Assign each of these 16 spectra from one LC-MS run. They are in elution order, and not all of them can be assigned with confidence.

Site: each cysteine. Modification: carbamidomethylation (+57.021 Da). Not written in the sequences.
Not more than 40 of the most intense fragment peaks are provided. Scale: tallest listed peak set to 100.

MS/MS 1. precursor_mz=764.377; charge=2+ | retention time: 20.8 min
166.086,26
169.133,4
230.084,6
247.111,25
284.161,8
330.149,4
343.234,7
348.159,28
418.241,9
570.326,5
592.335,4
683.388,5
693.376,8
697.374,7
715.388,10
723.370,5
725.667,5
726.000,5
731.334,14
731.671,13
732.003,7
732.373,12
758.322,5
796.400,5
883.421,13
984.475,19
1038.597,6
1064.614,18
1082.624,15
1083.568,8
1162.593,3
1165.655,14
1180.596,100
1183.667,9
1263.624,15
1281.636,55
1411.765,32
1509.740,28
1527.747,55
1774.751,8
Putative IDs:
* VM[+15.9949]TPVTSGKTS[+79.9663]PVK, 70%
* VM[+15.9949]TPVTSGKT[+79.9663]SPVK, 20%
Same sequence; the site is what is uncertain.
Ion assignments, assuming the first:
- 247.111: b2
- 284.161: b3-CH4SO
- 330.149: b3-H2O
- 343.234: y3
- 348.159: b3
- 570.326: internal-PVTSGK
- 592.335: y12-H3PO4^2
- 715.388: precursor-H3PO4^2
- 796.400: y7
- 883.421: y8
- 984.475: y9
- 1082.624: y11-H3PO4
- 1162.593: y11-H2O
- 1180.596: y11
- 1183.667: y12-H3PO4
- 1263.624: y12-H2O
- 1281.636: y12
- 1527.747: precursor

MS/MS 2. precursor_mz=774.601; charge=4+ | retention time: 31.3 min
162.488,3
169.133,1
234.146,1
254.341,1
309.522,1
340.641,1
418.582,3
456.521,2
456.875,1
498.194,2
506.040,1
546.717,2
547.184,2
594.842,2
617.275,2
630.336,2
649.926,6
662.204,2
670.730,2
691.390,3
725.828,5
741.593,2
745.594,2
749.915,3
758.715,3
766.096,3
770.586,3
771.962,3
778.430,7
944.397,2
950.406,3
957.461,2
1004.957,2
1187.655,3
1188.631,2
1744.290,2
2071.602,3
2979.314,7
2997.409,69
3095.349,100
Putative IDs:
* DSRHDS[+79.9663]DAEDDDDVKKPALQSSVVATSK, 50%
* DS[+79.9663]RHDSDAEDDDDVKKPALQSSVVATSK, 40%
Same sequence; the site is what is uncertain.
Ion assignments, assuming the first:
- 234.146: y2
- 340.641: b6-H3PO4^2
- 498.194: b9-H3PO4^2
- 547.184: b9^2
- 662.204: b11^2
- 670.730: b12-H3PO4^2
- 691.390: y7
- 771.962: y15^2
- 778.430: y8
- 1187.655: y12

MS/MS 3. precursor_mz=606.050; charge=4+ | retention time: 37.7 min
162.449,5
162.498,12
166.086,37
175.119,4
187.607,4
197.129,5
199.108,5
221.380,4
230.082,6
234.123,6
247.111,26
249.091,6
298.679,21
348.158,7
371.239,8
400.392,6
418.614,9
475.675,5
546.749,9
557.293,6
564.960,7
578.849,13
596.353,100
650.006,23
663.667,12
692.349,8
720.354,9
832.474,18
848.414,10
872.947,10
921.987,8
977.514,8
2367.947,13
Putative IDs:
* VM[+15.9949]TPVTS[+79.9663]GKTS[+79.9663]PVKHVPQPVR, 35%
* VM[+15.9949]TPVT[+79.9663]SGKTS[+79.9663]PVKHVPQPVR, 20%
* VM[+15.9949]TPVTSGKT[+79.9663]S[+79.9663]PVKHVPQPVR, 15%
* VM[+15.9949]TPVTS[+79.9663]GKT[+79.9663]SPVKHVPQPVR, 5%
* anything else, 25%
Same sequence; the site is what is uncertain.
Ion assignments, assuming the first:
- 175.119: y1
- 197.129: internal-PV
- 199.108: internal-TP
- 247.111: b2
- 249.091: internal-M[+15.9949]T
- 298.679: y5^2
- 348.158: b3
- 371.239: y3
- 578.849: y10^2
- 596.353: y5
- 832.474: y7

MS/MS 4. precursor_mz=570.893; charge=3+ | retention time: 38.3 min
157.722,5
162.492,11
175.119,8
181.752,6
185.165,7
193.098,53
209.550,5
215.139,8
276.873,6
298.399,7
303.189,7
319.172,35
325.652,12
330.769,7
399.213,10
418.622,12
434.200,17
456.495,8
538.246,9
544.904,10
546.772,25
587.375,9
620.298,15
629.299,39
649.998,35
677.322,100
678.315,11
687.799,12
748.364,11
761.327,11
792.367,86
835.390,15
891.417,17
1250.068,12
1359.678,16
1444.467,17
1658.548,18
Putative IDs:
* GYTS[+79.9663]DSEVYTEHSR, 40%
* GYT[+79.9663]SDSEVYTEHSR, 20%
* GY[+79.9663]TSDSEVYTEHSR, 15%
* GYTSDS[+79.9663]EVYTEHSR, 10%
Same sequence; the site is what is uncertain.
Ion assignments, assuming the first:
- 175.119: y1
- 193.098: a2
- 399.213: y3
- 629.299: y5
- 792.367: y6
- 891.417: y7

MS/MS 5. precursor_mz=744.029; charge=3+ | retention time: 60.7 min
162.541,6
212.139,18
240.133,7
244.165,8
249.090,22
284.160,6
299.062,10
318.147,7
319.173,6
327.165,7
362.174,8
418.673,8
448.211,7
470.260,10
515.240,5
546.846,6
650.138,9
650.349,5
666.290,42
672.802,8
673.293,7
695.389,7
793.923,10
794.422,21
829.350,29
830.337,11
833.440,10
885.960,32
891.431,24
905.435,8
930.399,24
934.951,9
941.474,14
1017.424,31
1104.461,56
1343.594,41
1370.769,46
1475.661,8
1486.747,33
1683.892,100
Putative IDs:
* M[+15.9949]TISPPPETKPTLS[+79.9663]PSPEPK, 60%
* M[+15.9949]TISPPPETKPTLSPS[+79.9663]PEPK, 25%
* M[+15.9949]TISPPPETKPT[+79.9663]LSPSPEPK, 5%
Same sequence; the site is what is uncertain.
Ion assignments, assuming the first:
- 244.165: y2
- 249.090: b2
- 362.174: b3
- 470.260: y4
- 650.349: internal-PPPETK
- 793.923: y15-H3PO4^2
- 885.960: y17-H3PO4^2
- 891.431: y16^2
- 934.951: y17^2
- 1683.892: y16-H3PO4

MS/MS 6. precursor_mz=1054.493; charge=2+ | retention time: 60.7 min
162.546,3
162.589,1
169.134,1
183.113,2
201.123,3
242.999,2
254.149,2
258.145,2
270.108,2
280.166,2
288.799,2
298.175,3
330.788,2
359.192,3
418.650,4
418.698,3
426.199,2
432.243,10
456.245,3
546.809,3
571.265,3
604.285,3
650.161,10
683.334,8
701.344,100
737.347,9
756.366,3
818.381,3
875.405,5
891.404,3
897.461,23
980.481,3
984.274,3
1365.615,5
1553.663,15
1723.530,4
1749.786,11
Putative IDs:
* VTASPVTSGETT[+79.9663]PVPGDGVEK, 50%
* VTASPVTS[+79.9663]GETTPVPGDGVEK, 15%
* VTASPVTSGET[+79.9663]TPVPGDGVEK, 15%
* VTASPVT[+79.9663]SGETTPVPGDGVEK, 10%
Same sequence; the site is what is uncertain.
Ion assignments, assuming the first:
- 183.113: b2-H2O
- 201.123: b2
- 254.149: b3-H2O
- 258.145: y2-H2O
- 270.108: internal-PGD
- 280.166: internal-PVT-H2O
- 298.175: internal-PVT
- 359.192: b4
- 426.199: internal-PGDGV
- 432.243: y4
- 456.245: b5
- 604.285: y6
- 683.334: y7-H2O
- 701.344: y7
- 875.405: y17^2
- 897.461: y9
- 1553.663: y15
- 1749.786: y17

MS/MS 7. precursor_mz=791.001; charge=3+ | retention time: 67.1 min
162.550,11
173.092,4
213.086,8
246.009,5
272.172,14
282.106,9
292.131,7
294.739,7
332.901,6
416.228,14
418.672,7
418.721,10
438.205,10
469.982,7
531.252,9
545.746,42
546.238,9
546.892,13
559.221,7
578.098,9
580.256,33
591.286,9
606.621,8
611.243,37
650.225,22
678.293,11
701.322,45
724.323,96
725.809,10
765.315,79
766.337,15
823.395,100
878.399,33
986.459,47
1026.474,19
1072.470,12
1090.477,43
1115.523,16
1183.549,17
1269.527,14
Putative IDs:
* TDHGAEIVYQS[+79.9663]PDISM[+15.9949]DGSPR, 99%
Ion assignments:
- 213.086: internal-PD
- 272.172: y2
- 292.131: internal-YQ
- 416.228: y4
- 531.252: y5
- 545.746: y10^2
- 580.256: y11-H3PO4^2
- 611.243: b6
- 678.293: y6
- 701.322: y7-CH4SO
- 724.323: b7
- 725.809: y13-H3PO4^2
- 765.315: y7
- 823.395: b8
- 878.399: y8
- 986.459: b9
- 1072.470: y10-H2O
- 1090.477: y10
- 1183.549: b11-H3PO4

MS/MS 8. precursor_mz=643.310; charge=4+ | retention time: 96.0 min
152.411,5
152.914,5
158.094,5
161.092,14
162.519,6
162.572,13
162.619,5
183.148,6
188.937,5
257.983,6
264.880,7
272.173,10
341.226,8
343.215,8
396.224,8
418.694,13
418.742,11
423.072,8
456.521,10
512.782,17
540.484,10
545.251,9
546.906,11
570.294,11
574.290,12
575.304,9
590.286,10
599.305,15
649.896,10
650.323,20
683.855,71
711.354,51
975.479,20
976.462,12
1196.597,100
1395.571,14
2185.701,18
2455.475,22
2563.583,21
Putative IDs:
* TS[+79.9663]PLVHSDSSLGLGDSLLHNSTPR, 60%
* TSPLVHSDS[+79.9663]SLGLGDSLLHNSTPR, 10%
* TSPLVHS[+79.9663]DSSLGLGDSLLHNSTPR, 10%
* T[+79.9663]SPLVHSDSSLGLGDSLLHNSTPR, 5%
* anything else, 15%
Same sequence; the site is what is uncertain.
Ion assignments, assuming the first:
- 158.094: y1-NH3
- 272.173: y2
- 512.782: y9^2
- 570.294: y10^2
- 574.290: y5
- 590.286: y11-NH3^2
- 683.855: y13^2
- 711.354: y6
- 1196.597: y11

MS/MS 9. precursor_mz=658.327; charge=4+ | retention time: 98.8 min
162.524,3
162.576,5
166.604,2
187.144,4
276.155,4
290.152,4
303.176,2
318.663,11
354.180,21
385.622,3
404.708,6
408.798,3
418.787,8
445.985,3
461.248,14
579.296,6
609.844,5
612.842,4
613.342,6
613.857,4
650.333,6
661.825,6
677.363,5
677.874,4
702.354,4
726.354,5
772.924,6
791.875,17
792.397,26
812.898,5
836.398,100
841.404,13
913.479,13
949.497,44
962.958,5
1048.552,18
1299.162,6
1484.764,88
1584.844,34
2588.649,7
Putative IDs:
* ARVDHGAEIVMEALRLS[+79.9663]GGTSPQR, 70%
* ARVDHGAEIVMEALRLSGGTS[+79.9663]PQR, 15%
* anything else, 15%
Same sequence; the site is what is uncertain.
Ion assignments, assuming the first:
- 290.152: b5^2
- 303.176: y2
- 318.663: b6^2
- 354.180: b7^2
- 579.296: b5
- 612.842: y12-H3PO4^2
- 661.825: y12^2
- 677.363: y13-H3PO4^2
- 702.354: y7
- 726.354: y13^2
- 791.875: y14^2
- 836.398: b8
- 841.404: y15^2
- 913.479: y17-H3PO4^2
- 949.497: b9
- 1048.552: b10
- 1484.764: y14-H3PO4

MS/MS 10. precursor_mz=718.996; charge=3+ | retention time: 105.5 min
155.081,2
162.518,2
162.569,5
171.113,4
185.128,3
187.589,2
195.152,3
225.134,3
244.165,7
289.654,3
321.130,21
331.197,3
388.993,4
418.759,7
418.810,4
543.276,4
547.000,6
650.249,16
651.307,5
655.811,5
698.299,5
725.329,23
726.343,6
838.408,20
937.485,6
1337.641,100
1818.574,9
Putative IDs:
* TPPQTGS[+79.9663]PSSPTVLSCFSPK, 30%
* T[+79.9663]PPQTGSPSSPTVLSCFSPK, 25%
* TPPQTGSPSS[+79.9663]PTVLSCFSPK, 20%
* anything else, 25%
Same sequence; the site is what is uncertain.
Ion assignments, assuming the first:
- 171.113: a2
- 244.165: y2
- 331.197: y3
- 651.307: b7-H3PO4
- 725.329: y6
- 838.408: y7
- 937.485: y8

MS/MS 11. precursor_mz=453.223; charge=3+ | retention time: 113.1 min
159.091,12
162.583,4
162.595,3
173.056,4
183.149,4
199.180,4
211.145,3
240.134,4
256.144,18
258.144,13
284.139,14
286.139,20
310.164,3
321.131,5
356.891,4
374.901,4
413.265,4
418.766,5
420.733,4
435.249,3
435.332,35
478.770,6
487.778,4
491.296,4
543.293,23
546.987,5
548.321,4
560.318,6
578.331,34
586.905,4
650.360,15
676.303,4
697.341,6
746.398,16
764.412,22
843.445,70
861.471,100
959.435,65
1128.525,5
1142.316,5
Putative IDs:
* DGILPWSS[+79.9663]FKK, 70%
* DGILPWS[+79.9663]SFKK, 30%
Same sequence; the site is what is uncertain.
Ion assignments, assuming the first:
- 159.091: imm W
- 173.056: b2
- 183.149: internal-LP-CO
- 211.145: internal-LP
- 256.144: internal-PW-CO
- 258.144: a3
- 284.139: internal-PW
- 286.139: b3
- 487.778: y8-H3PO4^2
- 491.296: y4-H3PO4
- 578.331: y5-H3PO4
- 676.303: y5
- 764.412: y6-H3PO4
- 861.471: y7-H3PO4
- 959.435: y7

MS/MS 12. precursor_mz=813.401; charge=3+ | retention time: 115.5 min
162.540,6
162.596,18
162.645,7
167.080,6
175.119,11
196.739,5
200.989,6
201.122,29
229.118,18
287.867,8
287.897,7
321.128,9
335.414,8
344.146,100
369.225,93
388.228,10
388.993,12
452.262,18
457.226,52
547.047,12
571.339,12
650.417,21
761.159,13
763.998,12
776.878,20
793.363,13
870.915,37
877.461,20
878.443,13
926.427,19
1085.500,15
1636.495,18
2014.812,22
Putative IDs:
* DLDLIQSTPM[+15.9949]ESTLSLKT[+79.9663]PPR, 85%
* anything else, 15%
Ion assignments:
- 175.119: y1
- 201.122: a2
- 229.118: b2
- 344.146: b3
- 369.225: y3
- 452.262: y4-H3PO4
- 457.226: b4
- 776.878: y13^2
- 870.915: y15^2
- 878.443: y7
- 926.427: y16-NH3^2

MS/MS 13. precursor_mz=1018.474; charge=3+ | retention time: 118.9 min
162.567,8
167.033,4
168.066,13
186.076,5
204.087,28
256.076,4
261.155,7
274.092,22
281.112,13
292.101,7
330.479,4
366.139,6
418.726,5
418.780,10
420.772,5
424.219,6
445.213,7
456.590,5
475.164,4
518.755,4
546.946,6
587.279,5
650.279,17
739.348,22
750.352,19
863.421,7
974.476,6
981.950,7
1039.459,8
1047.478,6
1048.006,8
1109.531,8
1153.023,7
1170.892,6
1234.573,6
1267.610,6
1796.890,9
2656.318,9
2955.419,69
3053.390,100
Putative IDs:
* NSSRPQS[+79.9663]PLSITSFEDNHLIYYYNK, 85%
* anything else, 15%
Ion assignments:
- 261.155: y2
- 424.219: y3
- 445.213: b4
- 518.755: b10-H3PO4^2
- 587.279: y4
- 739.348: b7-H3PO4
- 750.352: y5
- 863.421: y6
- 1039.459: b18^2
- 1047.478: b9
- 3053.390: precursor

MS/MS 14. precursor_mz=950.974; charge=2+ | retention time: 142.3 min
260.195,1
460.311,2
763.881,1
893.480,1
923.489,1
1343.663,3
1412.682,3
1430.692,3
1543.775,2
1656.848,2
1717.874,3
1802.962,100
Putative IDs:
* LS[+79.9663]LGGERLDFSADSLLK, 75%
* LSLGGERLDFS[+79.9663]ADSLLK, 10%
Same sequence; the site is what is uncertain.
Ion assignments, assuming the first:
- 260.195: y2
- 460.311: y4
- 923.489: b9-H3PO4
- 1343.663: b13-H3PO4
- 1430.692: b14-H3PO4
- 1543.775: b15-H3PO4
- 1656.848: b16-H3PO4

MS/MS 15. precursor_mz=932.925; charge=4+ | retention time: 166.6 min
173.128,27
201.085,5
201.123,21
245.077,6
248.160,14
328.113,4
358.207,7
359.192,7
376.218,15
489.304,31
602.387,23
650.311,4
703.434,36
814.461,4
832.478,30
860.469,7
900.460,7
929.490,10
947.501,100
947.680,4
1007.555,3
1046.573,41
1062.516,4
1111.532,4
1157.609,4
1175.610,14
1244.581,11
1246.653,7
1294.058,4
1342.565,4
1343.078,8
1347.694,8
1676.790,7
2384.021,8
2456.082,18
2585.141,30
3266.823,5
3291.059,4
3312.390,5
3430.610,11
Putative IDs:
* SLMS[+79.9663]S[+79.9663]PEDLTKDFEALKAEETAEVDETLLQTK, 50%
* SLMSS[+79.9663]PEDLT[+79.9663]KDFEALKAEETAEVDETLLQTK, 30%
* SLMS[+79.9663]SPEDLT[+79.9663]KDFEALKAEETAEVDETLLQTK, 10%
Same sequence; the site is what is uncertain.
Ion assignments, assuming the first:
- 173.128: a2
- 201.085: internal-EA
- 201.123: b2
- 245.077: internal-ED
- 248.160: y2
- 358.207: y3-H2O
- 359.192: y3-NH3
- 376.218: y3
- 489.304: y4
- 602.387: y5
- 703.434: y6
- 814.461: y7-H2O
- 832.478: y7
- 929.490: y8-H2O
- 947.501: y8
- 1046.573: y9
- 1157.609: y10-H2O
- 1175.610: y10
- 1246.653: y11
- 1347.694: y12
- 2456.082: b22-H3PO4
- 2585.141: b23-H3PO4
- 3430.610: y30-H3PO4

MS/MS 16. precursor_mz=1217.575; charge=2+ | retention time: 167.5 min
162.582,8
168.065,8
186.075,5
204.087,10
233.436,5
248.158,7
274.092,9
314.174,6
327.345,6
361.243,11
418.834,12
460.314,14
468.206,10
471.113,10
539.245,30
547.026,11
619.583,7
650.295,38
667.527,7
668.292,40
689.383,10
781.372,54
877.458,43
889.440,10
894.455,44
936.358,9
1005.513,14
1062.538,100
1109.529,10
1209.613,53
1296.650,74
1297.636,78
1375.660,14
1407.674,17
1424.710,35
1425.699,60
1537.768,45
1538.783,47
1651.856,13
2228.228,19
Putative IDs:
* S[+79.9663]TSDLAELLQSFGGASTGGDVLTK, 80%
* STS[+79.9663]DLAELLQSFGGASTGGDVLTK, 10%
* ST[+79.9663]SDLAELLQSFGGASTGGDVLTK, 5%
Same sequence; the site is what is uncertain.
Ion assignments, assuming the first:
- 248.158: y2
- 361.243: y3
- 460.314: y4
- 471.113: b4
- 689.383: y7
- 877.458: y9
- 1005.513: y11
- 1062.538: y12
- 1209.613: y13
- 1296.650: y14
- 1407.674: y15-NH3
- 1424.710: y15
- 1537.768: y16
- 1538.783: y16+i

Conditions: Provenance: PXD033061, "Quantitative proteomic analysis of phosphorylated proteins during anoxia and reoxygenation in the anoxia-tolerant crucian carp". Species: Carassius carassius. Brain tissue lysed, acetone-precipitated, reduced, alkylated and trypsin-digested; phosphopeptides enriched on TiO2; nano-LC C18 50 cm, 180 min gradient; Q Exactive data-dependent top-10 HCD, label-free quantitation. Sample conditions: material: brain; extract: phosphopeptides (TiO2 enrichment). Cleavage enzyme: trypsin. For these measurements the instrument was Q Exactive.